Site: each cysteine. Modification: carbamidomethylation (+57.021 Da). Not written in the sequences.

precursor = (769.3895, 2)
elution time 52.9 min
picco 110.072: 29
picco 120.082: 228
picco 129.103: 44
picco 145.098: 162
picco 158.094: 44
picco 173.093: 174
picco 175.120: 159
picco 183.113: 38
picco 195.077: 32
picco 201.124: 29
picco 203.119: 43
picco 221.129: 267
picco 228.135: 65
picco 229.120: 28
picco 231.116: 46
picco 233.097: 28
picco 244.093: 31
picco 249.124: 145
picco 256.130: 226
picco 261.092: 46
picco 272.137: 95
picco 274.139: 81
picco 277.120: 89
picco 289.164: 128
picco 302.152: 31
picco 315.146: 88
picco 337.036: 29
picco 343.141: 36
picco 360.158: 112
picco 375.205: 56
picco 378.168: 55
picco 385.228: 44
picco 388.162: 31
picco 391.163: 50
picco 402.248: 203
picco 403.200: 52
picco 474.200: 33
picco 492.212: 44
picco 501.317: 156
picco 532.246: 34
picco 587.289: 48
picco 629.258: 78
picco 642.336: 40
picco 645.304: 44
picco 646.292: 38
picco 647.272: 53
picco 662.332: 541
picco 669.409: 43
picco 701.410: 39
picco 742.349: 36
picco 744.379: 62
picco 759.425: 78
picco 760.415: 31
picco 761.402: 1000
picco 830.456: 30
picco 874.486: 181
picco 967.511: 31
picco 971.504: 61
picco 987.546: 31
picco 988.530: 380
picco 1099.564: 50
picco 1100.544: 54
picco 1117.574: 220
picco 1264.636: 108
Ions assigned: y1 at 175.120; y5 at 662.332; y6 at 761.402; y7 at 874.486; y8 at 988.530; y9 at 1117.574; y10 at 1264.636; b2 at 173.093; b3 at 274.139; y1-NH3 at 158.094; y2-H2O at 272.137; y5-NH3 at 645.304; y6-NH3 at 744.379; y8-NH3 at 971.504; y9-H2O at 1099.564; y9-NH3 at 1100.544; b3-H2O at 256.130; b4-H2O at 403.200; b5-H2O at 532.246; b6-H2O at 646.292; b6-NH3 at 647.272; a2 at 145.098; int(LN(deam)-CO) at 201.124; int(TF-CO) at 221.129; int(NI) at 228.135; int(LN(deam)) at 229.120; int(TF-H2O) at 231.116; int(EN) at 244.093; int(TF) at 249.124; int(FE) at 277.120; int(TFE-H2O) at 360.158; int(TFE) at 378.168; int(FEN) at 391.163; int(TFEN) at 492.212; imm F at 120.082
Potential peptides:
- TATFENIVCVLN(deam)R, 99%
Modified residues: deamidation on N12; Molecular formula: C66H108N18O22S; Error: +2.5 ppm; Bonds covered: 8 of 12; Protein match: TNF receptor-associated factor 2 (TRAF2, Q12933); Organism: Homo sapiens

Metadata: Organism: Homo sapiens. Enzyme: trypsin. Fragmentation was carried out by HCD.